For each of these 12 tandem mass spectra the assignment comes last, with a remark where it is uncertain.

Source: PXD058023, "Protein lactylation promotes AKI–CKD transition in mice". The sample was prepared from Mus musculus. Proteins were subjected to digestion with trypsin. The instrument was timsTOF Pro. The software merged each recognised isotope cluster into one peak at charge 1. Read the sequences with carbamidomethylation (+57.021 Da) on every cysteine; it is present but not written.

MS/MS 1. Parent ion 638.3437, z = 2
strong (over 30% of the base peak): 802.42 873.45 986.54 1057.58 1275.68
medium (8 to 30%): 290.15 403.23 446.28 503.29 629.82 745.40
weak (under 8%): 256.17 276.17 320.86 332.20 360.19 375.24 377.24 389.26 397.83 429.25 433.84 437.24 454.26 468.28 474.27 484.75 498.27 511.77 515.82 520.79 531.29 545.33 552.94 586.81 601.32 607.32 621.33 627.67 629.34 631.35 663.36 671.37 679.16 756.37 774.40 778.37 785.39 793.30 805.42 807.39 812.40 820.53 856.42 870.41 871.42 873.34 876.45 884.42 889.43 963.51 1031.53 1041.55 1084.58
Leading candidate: AFALAGNQNK(hib)R [0.90]
Molecular formula: C55H90N18O17; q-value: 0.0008; Source protein: Murinoglobulin-1 (Mug1, P28665); Residues whose order the peaks leave open: A1-F2, N9-R11
Fragment matches: {"internal-ALA": 256.17, "b3": 290.15, "internal-FAL": 332.20, "b4": 403.23, "y7++": 437.24, "a5": 446.28, "b5": 474.27, "y3": 503.29, "b6": 531.29, "parent-H2O++": 629.34, "y4": 631.35, "y5": 745.40, "b8-NH3": 756.37, "y6-NH3": 785.39, "y6": 802.42, "y7-NH3": 856.42, "b9-NH3": 870.41, "b9-NH3 M+1": 871.42, "y7": 873.45, "y8": 986.54, "y9": 1057.58, "parent": 1275.68}

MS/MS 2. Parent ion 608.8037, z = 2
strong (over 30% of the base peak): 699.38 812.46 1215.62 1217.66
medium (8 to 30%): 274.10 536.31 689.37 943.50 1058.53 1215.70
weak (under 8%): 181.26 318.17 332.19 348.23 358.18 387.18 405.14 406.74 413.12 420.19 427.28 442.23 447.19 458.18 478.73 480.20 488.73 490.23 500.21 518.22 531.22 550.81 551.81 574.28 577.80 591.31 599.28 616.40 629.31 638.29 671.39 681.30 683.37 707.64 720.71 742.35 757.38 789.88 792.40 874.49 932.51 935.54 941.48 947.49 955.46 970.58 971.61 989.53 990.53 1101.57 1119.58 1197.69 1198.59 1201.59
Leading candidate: ASDMLYFK(hib)R [0.90]
Molecular formula: C55H85N13O16S; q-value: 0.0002; Source protein: Huntingtin-interacting protein 1-related protein (Hip1r, Q9JKY5); Residues whose order the peaks leave open: A1-S2, F7-R9
Fragment matches: {"b3": 274.10, "b4": 405.14, "y5++": 406.74, "internal-SDML": 447.19, "a5": 490.23, "b5-H2O": 500.21, "b5": 518.22, "y3": 536.31, "b6": 681.30, "y4": 699.38, "y5": 812.46, "y6": 943.50, "y7": 1058.53}

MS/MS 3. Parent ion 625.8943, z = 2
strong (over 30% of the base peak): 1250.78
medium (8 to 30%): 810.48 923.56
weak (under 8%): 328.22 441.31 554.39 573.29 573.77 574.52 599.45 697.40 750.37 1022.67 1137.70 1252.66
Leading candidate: IK(hib)IIAPPERK [0.40]
Fragment matches: {"b2": 328.22, "b3": 441.31, "b4": 554.39, "y6": 697.40, "y7": 810.48, "y8": 923.56, "y9": 1137.70, "parent": 1250.78}

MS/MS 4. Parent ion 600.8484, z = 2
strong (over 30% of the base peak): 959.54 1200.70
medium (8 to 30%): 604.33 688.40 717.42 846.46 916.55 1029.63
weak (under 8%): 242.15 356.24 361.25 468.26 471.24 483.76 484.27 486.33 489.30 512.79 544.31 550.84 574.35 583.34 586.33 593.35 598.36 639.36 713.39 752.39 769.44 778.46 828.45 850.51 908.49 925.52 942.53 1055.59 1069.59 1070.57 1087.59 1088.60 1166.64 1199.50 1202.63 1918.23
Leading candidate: LQLEIDQK(hib)K [0.85]
Molecular formula: C53H93N13O18; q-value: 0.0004; Source protein: Nuclear migration protein nudC (Nudc, O35685); Residues whose order the peaks leave open: K8-K9
Fragment matches: {"b2": 242.15, "y2": 361.25, "internal-LEID": 471.24, "b4": 484.27, "y3": 489.30, "y8++": 544.31, "y4-H2O": 586.33, "y4": 604.33, "y5": 717.42, "y6-H2O": 828.45, "y6": 846.46, "y7-NH3": 942.53, "y7": 959.54, "y8-H2O": 1069.59, "y8-NH3": 1070.57, "y8": 1087.59}

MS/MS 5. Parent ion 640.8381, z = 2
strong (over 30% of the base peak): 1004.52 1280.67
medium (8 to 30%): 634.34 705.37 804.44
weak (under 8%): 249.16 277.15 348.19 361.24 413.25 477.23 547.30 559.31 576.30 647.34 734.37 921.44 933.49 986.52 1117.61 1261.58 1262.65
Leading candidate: YLAEVASGEK(hib)K [0.90]
Molecular formula: C57H93N13O20; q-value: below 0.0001; Source protein: 14-3-3 protein eta (Ywhah, P68510); Residues whose order the peaks leave open: G8-E9, K10-K11
Fragment matches: {"a2": 249.16, "b2": 277.15, "b3": 348.19, "y2": 361.24, "b4": 477.23, "y4": 547.30, "y10++": 559.31, "b5": 576.30, "y5": 634.34, "b6": 647.34, "y6": 705.37, "b7": 734.37, "y7": 804.44, "y8": 933.49, "y9-H2O": 986.52, "y9": 1004.52, "y10": 1117.61, "parent": 1280.67}

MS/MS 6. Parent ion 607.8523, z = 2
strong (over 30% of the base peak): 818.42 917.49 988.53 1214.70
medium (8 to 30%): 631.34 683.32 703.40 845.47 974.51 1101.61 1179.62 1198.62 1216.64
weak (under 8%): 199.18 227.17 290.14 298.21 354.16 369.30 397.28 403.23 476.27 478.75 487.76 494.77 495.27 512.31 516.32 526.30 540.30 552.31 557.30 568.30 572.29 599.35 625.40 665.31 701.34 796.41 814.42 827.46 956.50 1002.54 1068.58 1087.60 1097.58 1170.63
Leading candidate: IIAVDINK(hib)DK [0.80]; or IIAVDINKDK(hib) [0.05]
These differ only in where the modification sits.
Source protein: Alcohol dehydrogenase 1 (Adh1, P00329)
Fragment matches, assuming the first: {"a2": 199.18, "b2": 227.17, "b3": 298.21, "b4": 397.28, "y3": 476.27, "y8++": 494.77, "b5": 512.31, "b6": 625.40, "y5": 703.40, "y6": 818.42, "y7": 917.49, "y8": 988.53, "y9": 1101.61, "parent": 1214.70}

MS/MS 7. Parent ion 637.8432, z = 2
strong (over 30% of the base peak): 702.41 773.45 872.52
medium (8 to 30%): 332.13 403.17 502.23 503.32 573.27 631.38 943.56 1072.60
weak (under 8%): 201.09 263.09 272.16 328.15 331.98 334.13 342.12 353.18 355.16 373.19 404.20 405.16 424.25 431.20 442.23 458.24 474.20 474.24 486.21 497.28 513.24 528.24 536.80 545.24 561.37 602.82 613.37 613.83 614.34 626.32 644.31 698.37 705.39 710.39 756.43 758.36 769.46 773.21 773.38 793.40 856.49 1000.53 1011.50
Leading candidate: AMEAVAAQGK(lac)VK [0.85]
Molecular formula: C54H95N15O18S; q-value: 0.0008; Source protein: Phosphoglycerate mutase 1 (Pgam1, Q9DBJ1); Residues whose order the peaks leave open: A1-M2, G9-K12
Fragment matches: {"internal-EA": 201.09, "b3": 332.13, "b4": 403.17, "internal-MEAV": 431.20, "a5": 474.24, "b5": 502.23, "y4": 503.32, "y10++": 536.80, "b6": 573.27, "y5": 631.38, "b7": 644.31, "y6": 702.41, "y7-NH3": 756.43, "y7": 773.45, "y8": 872.52, "y9": 943.56, "b10-H2O": 1011.50, "y10": 1072.60}

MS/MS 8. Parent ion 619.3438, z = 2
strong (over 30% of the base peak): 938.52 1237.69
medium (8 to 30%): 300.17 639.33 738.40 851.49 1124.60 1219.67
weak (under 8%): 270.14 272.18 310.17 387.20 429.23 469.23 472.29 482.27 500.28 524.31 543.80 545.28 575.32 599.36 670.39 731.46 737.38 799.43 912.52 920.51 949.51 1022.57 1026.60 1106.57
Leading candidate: LWSIVDK(hib)YK [0.90]
Molecular formula: C60H92N12O16; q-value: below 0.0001; Residues whose order the peaks leave open: Y8-K9
Fragment matches: {"a2": 272.18, "b2": 300.17, "y2": 310.17, "b3": 387.20, "internal-VDK(hib)": 429.23, "b4-H2O": 482.27, "b4": 500.28, "y3": 524.31, "b5": 599.36, "y4": 639.33, "y5": 738.40, "y6": 851.49, "y7-H2O": 920.51, "y7": 938.52, "y8": 1124.60, "parent": 1237.69}

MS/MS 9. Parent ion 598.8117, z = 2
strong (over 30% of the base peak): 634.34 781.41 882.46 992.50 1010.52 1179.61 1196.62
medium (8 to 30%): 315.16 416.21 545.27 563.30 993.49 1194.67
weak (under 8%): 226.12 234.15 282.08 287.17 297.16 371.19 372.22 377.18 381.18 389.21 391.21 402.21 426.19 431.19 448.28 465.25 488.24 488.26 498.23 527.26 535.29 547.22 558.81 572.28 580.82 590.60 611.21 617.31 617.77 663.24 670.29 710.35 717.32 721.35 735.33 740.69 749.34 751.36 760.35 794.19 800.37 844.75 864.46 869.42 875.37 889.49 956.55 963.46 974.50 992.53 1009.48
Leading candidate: SVQTFADK(hib)SK [0.85]
Molecular formula: C52H85N13O19; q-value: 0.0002; Residues whose order the peaks leave open: S1-V2, S9-K10
Fragment matches: {"y2": 234.15, "a3": 287.17, "b3-H2O": 297.16, "b3": 315.16, "y6++": 391.21, "b4": 416.21, "y3": 448.28, "b5-H2O": 545.27, "y4": 563.30, "y5-NH3": 617.31, "y5": 634.34, "a7": 721.35, "b7": 749.34, "y6": 781.41, "y7-H2O": 864.46, "y7": 882.46, "b8": 963.46, "y8-H2O": 992.50, "y8-NH3": 993.49, "y8": 1010.52, "parent": 1196.62}

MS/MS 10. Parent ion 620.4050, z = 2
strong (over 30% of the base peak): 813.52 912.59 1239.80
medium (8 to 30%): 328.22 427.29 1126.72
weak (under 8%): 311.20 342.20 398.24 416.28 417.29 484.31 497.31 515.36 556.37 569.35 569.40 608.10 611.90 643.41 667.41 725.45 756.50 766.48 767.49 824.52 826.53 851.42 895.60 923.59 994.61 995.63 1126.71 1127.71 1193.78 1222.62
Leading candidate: LK(hib)VGLQVVAVK [0.90]
Molecular formula: C58H106N14O15; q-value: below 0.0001; Source protein: 60 kDa heat shock protein, mitochondrial (Hspd1, P63038); Residues whose order the peaks leave open: A9-K11
Fragment matches: {"b2-NH3": 311.20, "b2": 328.22, "internal-VGLQ": 398.24, "y4": 416.28, "b3": 427.29, "b4": 484.31, "y5": 515.36, "parent-NH3++": 611.90, "y6": 643.41, "b6": 725.45, "y7": 756.50, "y8": 813.52, "b7": 824.52, "a8": 895.60, "y9": 912.59, "b8": 923.59, "y10": 1126.72, "parent": 1239.80}

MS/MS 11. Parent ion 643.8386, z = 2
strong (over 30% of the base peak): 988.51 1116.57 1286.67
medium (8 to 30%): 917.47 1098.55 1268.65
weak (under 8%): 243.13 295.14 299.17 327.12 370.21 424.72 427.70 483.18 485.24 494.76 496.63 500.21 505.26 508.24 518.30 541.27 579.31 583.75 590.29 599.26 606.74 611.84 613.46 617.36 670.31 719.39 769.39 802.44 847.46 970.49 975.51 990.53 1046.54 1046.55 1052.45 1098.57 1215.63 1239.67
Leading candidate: AVQADGQVK(hib)ER [0.90]
Molecular formula: C53H91N17O20; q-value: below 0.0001; Source protein: Programmed cell death 6-interacting protein (Pdcd6ip, Q9WU78); Residues whose order the peaks leave open: G6-Q7, K9-R11
Fragment matches: {"b3": 299.17, "b4": 370.21, "b5": 485.24, "y8++": 494.76, "y3": 518.30, "y4": 617.36, "b7": 670.31, "b8": 769.39, "y6": 802.44, "y7": 917.47, "y8-H2O": 970.49, "y8": 988.51, "y9-H2O": 1098.55, "y9": 1116.57, "y10": 1215.63, "parent": 1286.67}

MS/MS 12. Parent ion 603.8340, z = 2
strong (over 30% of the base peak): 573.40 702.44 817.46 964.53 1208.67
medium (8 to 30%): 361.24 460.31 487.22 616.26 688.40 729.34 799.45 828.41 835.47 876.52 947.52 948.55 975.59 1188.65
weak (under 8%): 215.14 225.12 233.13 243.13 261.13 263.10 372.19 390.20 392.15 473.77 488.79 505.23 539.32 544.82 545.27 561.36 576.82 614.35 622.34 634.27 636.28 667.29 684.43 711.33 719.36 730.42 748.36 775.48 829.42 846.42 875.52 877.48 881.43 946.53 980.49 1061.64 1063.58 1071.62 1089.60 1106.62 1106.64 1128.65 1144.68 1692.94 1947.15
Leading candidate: ELFDELVK(hib)K [0.90]
Molecular formula: C56H91N11O18; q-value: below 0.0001; Source protein: Adenosine kinase (Adk, P55264); Residues whose order the peaks leave open: E1-L2, K8-K9
Fragment matches: {"a2": 215.14, "b2-H2O": 225.12, "b2": 243.13, "y2": 361.24, "b3-H2O": 372.19, "b3": 390.20, "y3": 460.31, "y7-H2O++": 473.77, "b4-H2O": 487.22, "b4": 505.23, "y4": 573.40, "b5-H2O": 616.26, "b5": 634.27, "y5-H2O": 684.43, "y5": 702.44, "b6-H2O": 729.34, "y6-H2O": 799.45, "y6": 817.46, "b7-H2O": 828.41, "b7": 846.42, "y7-H2O": 946.53, "y7": 964.53}